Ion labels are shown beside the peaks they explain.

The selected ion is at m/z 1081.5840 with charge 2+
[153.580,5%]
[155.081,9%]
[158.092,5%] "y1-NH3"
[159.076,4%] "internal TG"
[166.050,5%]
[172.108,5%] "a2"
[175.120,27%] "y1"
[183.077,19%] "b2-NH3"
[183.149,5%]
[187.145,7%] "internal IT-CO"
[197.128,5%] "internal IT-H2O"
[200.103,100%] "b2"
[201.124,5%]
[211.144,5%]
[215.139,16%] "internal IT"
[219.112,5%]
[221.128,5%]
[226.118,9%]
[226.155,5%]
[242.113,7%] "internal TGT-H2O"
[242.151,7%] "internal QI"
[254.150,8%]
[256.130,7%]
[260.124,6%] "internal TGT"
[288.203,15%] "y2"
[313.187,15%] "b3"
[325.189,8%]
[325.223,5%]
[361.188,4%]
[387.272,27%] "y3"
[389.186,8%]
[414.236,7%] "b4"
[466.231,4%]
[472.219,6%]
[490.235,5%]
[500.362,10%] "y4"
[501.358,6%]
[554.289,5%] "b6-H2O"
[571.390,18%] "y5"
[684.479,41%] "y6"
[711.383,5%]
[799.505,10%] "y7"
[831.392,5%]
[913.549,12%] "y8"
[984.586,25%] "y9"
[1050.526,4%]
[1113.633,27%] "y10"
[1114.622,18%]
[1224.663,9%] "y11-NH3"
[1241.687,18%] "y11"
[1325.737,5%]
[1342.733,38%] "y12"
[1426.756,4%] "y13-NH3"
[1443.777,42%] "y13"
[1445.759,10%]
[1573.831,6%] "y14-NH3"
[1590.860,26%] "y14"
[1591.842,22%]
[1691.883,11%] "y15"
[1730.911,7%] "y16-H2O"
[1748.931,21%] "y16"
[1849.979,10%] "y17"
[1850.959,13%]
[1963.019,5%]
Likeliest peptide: AQITGTFTTQEANDLAIVLR
Confidence: 99%
Share of listed intensity explained: 75% | Bond coverage: 18 of 19 | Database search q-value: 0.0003 | Taxon: Nitrospira moscoviensis | Measured neutral mass: 2161.153 Da | Residues the ladder does not order: A1-Q2

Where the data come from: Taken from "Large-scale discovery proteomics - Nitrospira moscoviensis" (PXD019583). Species sampled: Nitrospira moscoviensis. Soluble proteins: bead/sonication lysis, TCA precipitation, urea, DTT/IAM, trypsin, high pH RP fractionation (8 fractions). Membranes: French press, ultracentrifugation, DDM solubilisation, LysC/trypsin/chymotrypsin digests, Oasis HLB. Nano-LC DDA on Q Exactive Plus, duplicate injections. Experimental condition: strain: M-1; genome: NZ_CP011801.1; material: cells; medium: NOB mineral salts medium with nitrite; setting: membrane bioreactor, steady state; extract: membrane protein fraction (DDM solubilised). Proteolytic enzyme: trypsin.